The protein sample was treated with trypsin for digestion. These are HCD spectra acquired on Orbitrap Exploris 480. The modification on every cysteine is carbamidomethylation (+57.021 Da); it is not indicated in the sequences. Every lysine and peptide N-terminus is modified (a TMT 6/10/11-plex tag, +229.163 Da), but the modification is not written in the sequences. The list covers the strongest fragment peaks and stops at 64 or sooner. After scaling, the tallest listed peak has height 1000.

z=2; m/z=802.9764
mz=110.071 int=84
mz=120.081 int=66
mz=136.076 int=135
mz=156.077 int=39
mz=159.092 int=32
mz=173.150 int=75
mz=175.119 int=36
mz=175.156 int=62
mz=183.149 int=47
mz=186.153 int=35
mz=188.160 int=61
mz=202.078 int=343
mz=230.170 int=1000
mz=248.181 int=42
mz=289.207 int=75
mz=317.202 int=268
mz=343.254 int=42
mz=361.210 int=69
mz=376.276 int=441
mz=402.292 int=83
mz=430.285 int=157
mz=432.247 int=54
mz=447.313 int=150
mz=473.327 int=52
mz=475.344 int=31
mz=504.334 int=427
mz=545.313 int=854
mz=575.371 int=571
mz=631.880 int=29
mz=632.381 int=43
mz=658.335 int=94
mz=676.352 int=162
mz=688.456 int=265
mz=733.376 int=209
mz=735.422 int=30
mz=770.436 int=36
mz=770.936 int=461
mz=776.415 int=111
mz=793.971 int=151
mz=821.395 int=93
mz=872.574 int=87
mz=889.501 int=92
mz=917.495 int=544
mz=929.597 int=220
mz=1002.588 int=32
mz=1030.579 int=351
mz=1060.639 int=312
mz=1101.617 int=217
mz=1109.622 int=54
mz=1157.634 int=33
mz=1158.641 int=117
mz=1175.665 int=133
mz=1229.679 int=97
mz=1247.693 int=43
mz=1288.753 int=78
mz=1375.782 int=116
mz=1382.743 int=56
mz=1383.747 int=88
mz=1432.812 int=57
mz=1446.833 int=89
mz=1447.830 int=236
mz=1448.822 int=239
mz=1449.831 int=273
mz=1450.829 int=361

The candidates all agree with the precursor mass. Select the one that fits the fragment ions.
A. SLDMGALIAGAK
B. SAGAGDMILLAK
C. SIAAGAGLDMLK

A: SLDMGALIAGAK. Matched b and y ions by option: 20 for A, 6 for B and 7 for C.

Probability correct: 99%
Peak assignments:
230.170	whole tag
545.313	b3+
575.371	y4+
917.495	b7+
376.276	y1+
504.334	y3+
1030.579	b8+
1060.639	y9+
317.202	b1+
688.456	y5+
929.597	y8+
1101.617	b9+
733.376	b5+
676.352	b4+
430.285	b2+
793.971	p-H2O++
447.313	y2+
1175.665	y10+
1158.641	b10+
1229.679	b11+
889.501	a7+
872.574	y7+
402.292	a2+
1288.753	y11+
289.207	a1+
1002.588	a8+